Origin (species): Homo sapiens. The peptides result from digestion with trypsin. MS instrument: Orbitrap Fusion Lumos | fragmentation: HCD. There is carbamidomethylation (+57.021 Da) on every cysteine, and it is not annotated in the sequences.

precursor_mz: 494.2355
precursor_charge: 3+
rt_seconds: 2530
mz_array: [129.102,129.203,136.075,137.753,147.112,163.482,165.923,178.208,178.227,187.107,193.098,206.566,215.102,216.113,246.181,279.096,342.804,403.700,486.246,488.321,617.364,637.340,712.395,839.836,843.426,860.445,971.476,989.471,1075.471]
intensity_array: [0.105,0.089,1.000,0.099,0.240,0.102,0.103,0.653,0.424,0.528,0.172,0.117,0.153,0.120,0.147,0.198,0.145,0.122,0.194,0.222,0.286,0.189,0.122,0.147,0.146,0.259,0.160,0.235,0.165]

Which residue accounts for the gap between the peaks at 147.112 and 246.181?
Delta = 99.069; match: valine (V) (residue mass 99.068).

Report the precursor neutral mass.
Taking the proton mass 1.00728 off the m/z and then multiplying by 3 gives 1479.685 Da.

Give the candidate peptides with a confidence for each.
GGYDVENEEK[+114.0429]VK
Est. probability: 0.99
Alternative assignments: none close

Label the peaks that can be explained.
y1 +K (147.11) | y2 +V (246.18) | y3 +K[+114.0429] (488.32) | y4 +E (617.36) | y6 +NE (860.45) | y7 +E (989.47) | y1-18 (129.10) | y6-17 (843.43) | y7-18 (971.48) | y7-18^2 (486.25) | internal DV-28 (187.11) | internal DV (215.10) | internal YD (279.10) | immonium Y (136.08)